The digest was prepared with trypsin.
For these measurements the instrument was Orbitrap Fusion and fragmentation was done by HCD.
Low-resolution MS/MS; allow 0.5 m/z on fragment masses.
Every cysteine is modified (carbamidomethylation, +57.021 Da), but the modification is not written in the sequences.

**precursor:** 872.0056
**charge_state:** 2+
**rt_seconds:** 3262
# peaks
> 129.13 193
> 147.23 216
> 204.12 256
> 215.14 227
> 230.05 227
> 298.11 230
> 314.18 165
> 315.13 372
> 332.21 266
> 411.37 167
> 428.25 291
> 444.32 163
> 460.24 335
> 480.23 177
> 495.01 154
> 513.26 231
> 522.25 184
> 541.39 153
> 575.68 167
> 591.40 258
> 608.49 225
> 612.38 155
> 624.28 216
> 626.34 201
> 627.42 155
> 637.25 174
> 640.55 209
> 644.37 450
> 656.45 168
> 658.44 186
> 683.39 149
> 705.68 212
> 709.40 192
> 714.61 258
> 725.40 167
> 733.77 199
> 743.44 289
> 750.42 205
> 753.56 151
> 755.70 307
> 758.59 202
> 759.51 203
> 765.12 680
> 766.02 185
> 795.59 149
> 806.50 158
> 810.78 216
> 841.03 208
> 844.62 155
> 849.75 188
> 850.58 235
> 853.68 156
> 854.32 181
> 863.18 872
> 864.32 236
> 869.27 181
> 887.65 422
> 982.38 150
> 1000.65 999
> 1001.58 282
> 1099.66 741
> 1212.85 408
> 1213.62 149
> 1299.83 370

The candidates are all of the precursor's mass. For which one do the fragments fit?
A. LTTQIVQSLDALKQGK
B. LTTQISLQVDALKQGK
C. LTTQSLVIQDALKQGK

It's C: LTTQSLVIQDALKQGK.

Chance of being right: 99%
Interpreted peaks: y(1)-H2O (129.13), y(1) (147.23), y(2) (204.12), b(2) (215.14), b(3)-H2O (298.11), y(3)-H2O (314.18), y(3) (332.21), b(4) or y(8)++ (444.32), y(4) (460.24), b(5)-H2O (513.26), b(6)-H2O (626.34), b(6) or y(6) (644.37), y(13)++ (714.61), b(7)-H2O (725.40), b(7) (743.44), y(7) (759.51), y(14)++ (765.12), precursor-H2O++ (863.18), y(8) (887.65), y(9) (1000.65), y(9) 13C (1001.58), y(10) (1099.66), y(11) (1212.85), y(12) (1299.83)